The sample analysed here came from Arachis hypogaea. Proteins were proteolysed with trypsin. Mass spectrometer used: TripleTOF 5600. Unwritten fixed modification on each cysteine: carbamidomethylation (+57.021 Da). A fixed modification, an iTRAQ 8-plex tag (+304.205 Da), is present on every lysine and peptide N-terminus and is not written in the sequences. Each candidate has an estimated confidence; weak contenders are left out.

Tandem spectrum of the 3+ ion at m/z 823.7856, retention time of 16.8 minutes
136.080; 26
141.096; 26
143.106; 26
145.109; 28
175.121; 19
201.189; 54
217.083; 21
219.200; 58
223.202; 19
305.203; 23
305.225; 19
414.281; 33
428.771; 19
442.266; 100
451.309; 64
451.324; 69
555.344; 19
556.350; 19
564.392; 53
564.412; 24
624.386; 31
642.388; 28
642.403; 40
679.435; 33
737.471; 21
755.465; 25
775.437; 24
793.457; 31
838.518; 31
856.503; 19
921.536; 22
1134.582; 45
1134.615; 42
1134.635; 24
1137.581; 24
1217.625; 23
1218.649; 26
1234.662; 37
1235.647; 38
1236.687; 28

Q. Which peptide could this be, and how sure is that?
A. HLSLTYDTPDTQNDIK
How sure: firm, 99%

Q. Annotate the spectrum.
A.
- internal-DT, 217.083
- a1, 414.281
- b5++, 428.771
- b1, 442.266
- y1, 451.324
- y2, 564.392
- b3-H2O, 624.386
- b3, 642.388
- y3, 679.435
- b4-H2O, 737.471
- b4, 755.465
- y4, 793.457
- b5-H2O, 838.518
- b5, 856.503
- y5, 921.536
- b7, 1134.615
- b8-H2O, 1217.625
- y8, 1234.662
- b8, 1235.647